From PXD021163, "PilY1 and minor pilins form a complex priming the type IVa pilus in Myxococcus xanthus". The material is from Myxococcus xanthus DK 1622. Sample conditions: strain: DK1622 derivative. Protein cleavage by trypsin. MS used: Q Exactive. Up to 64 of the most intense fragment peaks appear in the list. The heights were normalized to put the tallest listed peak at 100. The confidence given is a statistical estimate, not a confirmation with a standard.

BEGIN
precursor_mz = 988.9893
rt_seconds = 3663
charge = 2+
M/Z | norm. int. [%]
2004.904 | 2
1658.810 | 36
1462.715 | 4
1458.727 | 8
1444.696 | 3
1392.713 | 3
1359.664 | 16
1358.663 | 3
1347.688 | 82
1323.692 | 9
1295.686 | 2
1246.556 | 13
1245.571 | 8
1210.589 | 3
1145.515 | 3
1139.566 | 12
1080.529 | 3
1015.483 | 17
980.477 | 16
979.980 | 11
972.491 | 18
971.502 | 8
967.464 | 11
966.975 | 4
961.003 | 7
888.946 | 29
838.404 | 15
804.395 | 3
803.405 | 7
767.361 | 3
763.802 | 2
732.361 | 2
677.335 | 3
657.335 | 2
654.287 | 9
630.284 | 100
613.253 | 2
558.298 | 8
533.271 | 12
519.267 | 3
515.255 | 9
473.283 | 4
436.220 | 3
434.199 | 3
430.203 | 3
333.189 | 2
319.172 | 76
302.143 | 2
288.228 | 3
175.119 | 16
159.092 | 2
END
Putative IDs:
#1 AETGRDPGLLEAIGYDSGR: firm
Modifications: none
Chemical formula: C83H133N25O31
Explained intensity: 71%
Backbone bonds with an ion: 10 of 18
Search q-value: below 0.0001
Source protein: Conserved domain protein (MXAN_0751, Q1DEA6)
Protein positions: 630-648
Organism: Myxococcus xanthus
Precursor neutral mass: 1975.964 Da
Order not shown by the fragments: A1-E2, T3-R5, P7-L9, L10-E11, G14-Y15, S17-G18
Fragment annotation:
y1 175.119
y3 319.172
y4 434.199
y6 654.287
y7 767.361
y8 838.404
y10 1080.529
y13 1347.688
y14 1462.715
y17^2+ 888.946
b5 515.255
b6 630.284
b11 1139.566
b13 1323.692
b16 1658.810
y3-NH3 302.143
y14-H2O 1444.696
b6-NH3 613.253
a13 1295.686
prec-H2O^2+ 979.980
prec-NH3^2+ 980.477
int. TGRD 430.203
Likely also present: WGGSMVLTEPDAGSDVGAAR, charge 2, m/z 988.46; its peaks: y5 473.283, y8 732.361, y9 803.405, y11 1015.483, y13 1245.571